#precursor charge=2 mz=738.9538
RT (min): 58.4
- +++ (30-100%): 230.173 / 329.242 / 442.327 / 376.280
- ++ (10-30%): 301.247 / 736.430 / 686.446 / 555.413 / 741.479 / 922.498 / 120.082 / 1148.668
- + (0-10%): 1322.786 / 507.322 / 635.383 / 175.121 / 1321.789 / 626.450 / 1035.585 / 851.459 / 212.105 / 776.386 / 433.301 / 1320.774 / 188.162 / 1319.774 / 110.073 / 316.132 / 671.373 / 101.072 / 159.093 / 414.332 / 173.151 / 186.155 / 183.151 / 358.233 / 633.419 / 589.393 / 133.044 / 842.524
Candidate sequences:
* [TMT6plex]-VLIADTQMK[TMT6plex] | 99%
Share of listed intensity explained: 70% | Bond coverage: 8 of 8 | Protein: Titin (Ttn, A2ASS6) | Position in protein: 27428-27436 | Measured neutral mass: 1475.893 Da | Residues whose order the peaks leave open: none
Peak labels:
ion	m/z
y1	376.28
y2	507.32
y3	635.38
y4	736.43
y5	851.46
y6	922.50
y7	1035.59
y8	1148.67
b1	329.24
b2	442.33
b3	555.41
b4	626.45
b5	741.48
b6	842.52
a1	301.25
a2	414.33
immonium Q	101.07
cleaved tag	230.17

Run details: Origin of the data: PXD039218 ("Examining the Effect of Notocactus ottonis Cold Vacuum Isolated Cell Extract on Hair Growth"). Conditions of this sample: organism: Mus musculus; material: skin; treatment: vehicle (propylene glycol, ethanol, water); time: 1 week; fraction: 4. Protein digestion was performed with trypsin. How were the spectra acquired? On Q Exactive, using HCD.